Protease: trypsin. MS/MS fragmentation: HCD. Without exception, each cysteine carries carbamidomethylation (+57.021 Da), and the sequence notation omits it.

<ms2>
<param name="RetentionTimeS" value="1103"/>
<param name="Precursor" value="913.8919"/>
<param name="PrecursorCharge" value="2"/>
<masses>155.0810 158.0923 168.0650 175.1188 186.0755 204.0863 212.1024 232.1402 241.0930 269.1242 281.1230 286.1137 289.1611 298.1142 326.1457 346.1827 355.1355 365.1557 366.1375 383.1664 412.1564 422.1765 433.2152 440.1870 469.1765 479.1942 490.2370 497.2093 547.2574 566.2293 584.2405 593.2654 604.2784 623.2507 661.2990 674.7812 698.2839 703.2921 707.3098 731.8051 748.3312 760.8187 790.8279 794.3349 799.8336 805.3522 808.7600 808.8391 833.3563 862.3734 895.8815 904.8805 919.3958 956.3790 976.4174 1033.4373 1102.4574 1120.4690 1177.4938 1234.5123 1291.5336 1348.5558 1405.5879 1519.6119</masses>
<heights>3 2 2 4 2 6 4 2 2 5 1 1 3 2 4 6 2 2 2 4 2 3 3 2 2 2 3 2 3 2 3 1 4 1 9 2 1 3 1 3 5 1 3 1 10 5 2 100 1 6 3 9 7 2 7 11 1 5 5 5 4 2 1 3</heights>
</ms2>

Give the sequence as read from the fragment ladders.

The precursor ion at m/z 913.8919 carries charge 2+, so its neutral mass is 1825.769 Da.

y series, read from the C-terminus, beginning at water plus a proton (19.018):
y1 175.1188: +156.1010 = R
y2 232.1402: +57.0214 = G
y3 289.1611: +57.0209 = G
y4 346.1827: +57.0216 = G
y5 433.2152: +87.0325 = S
y6 490.2370: +57.0218 = G
y7 547.2574: +57.0204 = G
y8 604.2784: +57.0210 = G
y9 661.2990: +57.0206 = G
y10 748.3312: +87.0322 = S
y11 805.3522: +57.0210 = G
y12 862.3734: +57.0212 = G
y13 919.3958: +57.0224 = G
y14 976.4174: +57.0216 = G
y15 1033.4373: +57.0199 = G
y16 1120.4690: +87.0317 = S
y17 1177.4938: +57.0248 = G
y18 1234.5123: +57.0185 = G
y19 1291.5336: +57.0213 = G
y20 1348.5558: +57.0222 = G
y21 1405.5879: +57.0321 = G
y? 1519.6119: +114.0240 = tentatively N, or G + G
How far from the last y ion to MH+? 307.16 = unidentified residues

b series, read from the N-terminus, beginning at a proton (1.007):
b? 593.2654: +592.2581 = unidentified residues
b? 707.3098: +114.0444 = tentatively N, or G + G
b? 794.3349: +87.0251 = S

Together the steps give (307.16 Da)(114.0240 Da)GGGGGSGGGGGSGGGGSGGGR, with each open stretch written as its mass.

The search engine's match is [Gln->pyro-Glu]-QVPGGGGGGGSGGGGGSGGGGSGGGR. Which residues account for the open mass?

307.16 = [Gln->pyro-Glu]-QVP (calculated 307.153)
114.0240 = GG (calculated 114.043)
Whole peptide: calculated 1825.769 Da, measured 1825.769.

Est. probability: 0.99
Explained peaks: {"y1": 175.1188, "y2": 232.1402, "y3": 289.1611, "y4": 346.1827, "y5": 433.2152, "y6": 490.2370, "y7": 547.2574, "y8": 604.2784, "y9": 661.2990, "y10": 748.3312, "y11": 805.3522, "y12": 862.3734, "y13": 919.3958, "y14": 976.4174, "y15": 1033.4373, "y16": 1120.4690, "y17": 1177.4938, "y18": 1234.5123, "y19": 1291.5336, "y20": 1348.5558, "y20^2": 674.7812, "y21": 1405.5879, "y21^2": 703.2921, "y22^2": 731.8051, "y23": 1519.6119, "y24^2": 808.8391, "b8": 593.2654, "b10": 707.3098, "b11": 794.3349, "y1-NH3": 158.0923, "y16-H2O": 1102.4574, "y24-H2O^2": 799.8336, "b12-H2O": 833.3563, "precursor-H2O^2": 904.8805, "internal PG": 155.0810, "internal PGG": 212.1024, "internal PGGG": 269.1242, "internal PGGGG": 326.1457, "internal PGGGGG": 383.1664}